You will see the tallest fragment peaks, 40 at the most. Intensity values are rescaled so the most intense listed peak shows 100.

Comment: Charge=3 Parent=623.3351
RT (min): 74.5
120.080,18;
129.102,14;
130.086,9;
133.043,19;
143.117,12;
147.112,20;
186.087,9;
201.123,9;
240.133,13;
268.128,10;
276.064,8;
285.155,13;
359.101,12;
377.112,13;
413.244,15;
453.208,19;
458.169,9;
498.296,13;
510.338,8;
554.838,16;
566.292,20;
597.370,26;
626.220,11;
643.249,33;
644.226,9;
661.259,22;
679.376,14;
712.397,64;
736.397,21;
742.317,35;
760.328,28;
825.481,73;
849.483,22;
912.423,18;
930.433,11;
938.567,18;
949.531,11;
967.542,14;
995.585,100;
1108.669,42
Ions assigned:
147.112  y1
510.338  y4
597.370  y5
712.397  y6
825.481  y7
413.244  y7^2
938.567  y8
995.585  y9
498.296  y9^2
1108.669  y10
554.838  y10^2
186.087  b2
285.155  b3
661.259  b6
760.328  b7
930.433  b9
129.102  y1-H2O
130.086  y1-NH3
268.128  b3-NH3
643.249  b6-H2O
644.226  b6-NH3
742.317  b7-H2O
912.423  b9-H2O
201.123  internal-TV
276.064  internal-C[+57.0215]D
359.101  internal-C[+57.0215]DT-H2O
377.112  internal-C[+57.0215]DT
453.208  internal-LDSH
133.043  C(cam) immonium
Best candidate: QGVC[+57.0215]DTVLGLLDSHLIK 99%
Modifications: carbamidomethylation on C4 | Molecular formula: C81H138N22O26S | Calculated monoisotopic mass: 1866.9873 Da | Source protein: 14-3-3 protein sigma (SFN, P31947) | Location: 93-109 | Organism: Homo sapiens | Measured neutral mass: 1866.983 Da | Residues whose order the peaks leave open: Q1-G2, C4-T6, H14-I16

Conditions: Species sampled: Homo sapiens. Sample conditions: clinical group: histologically normal; time: adult; material: esophagus; extract: SDS-PAGE gel protein fractionation; method: gel fractionation, LTQ Orbitrap Velos; fraction: 10. Frag. method: HCD.